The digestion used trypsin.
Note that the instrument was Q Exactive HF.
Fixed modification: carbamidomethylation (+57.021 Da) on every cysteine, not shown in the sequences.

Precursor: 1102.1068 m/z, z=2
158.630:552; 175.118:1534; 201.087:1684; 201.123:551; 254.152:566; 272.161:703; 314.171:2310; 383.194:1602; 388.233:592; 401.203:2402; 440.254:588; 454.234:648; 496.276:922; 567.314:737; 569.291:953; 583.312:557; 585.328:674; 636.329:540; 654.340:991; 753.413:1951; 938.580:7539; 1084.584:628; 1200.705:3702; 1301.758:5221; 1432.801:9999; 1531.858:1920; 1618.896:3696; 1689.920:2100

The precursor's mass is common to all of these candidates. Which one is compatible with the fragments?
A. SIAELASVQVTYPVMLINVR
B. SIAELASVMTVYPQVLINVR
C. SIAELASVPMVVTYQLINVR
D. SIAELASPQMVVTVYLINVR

B

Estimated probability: 0.99
Matched peaks: y1 (175.118), internal AE (201.087), b2 (201.123), b3-H2O (254.152), b3 (272.161), internal IAE (314.171), b4-H2O (383.194), y3 (388.233), b4 (401.203), b5-H2O (496.276), b6-H2O (567.314), b6 (585.328), b7-H2O (654.340), b8-H2O (753.413), y8 (938.580), b11-H2O (1084.584), y10 (1200.705), y11 (1301.758), y12 (1432.801), y13 (1531.858), y14 (1618.896), y15 (1689.920)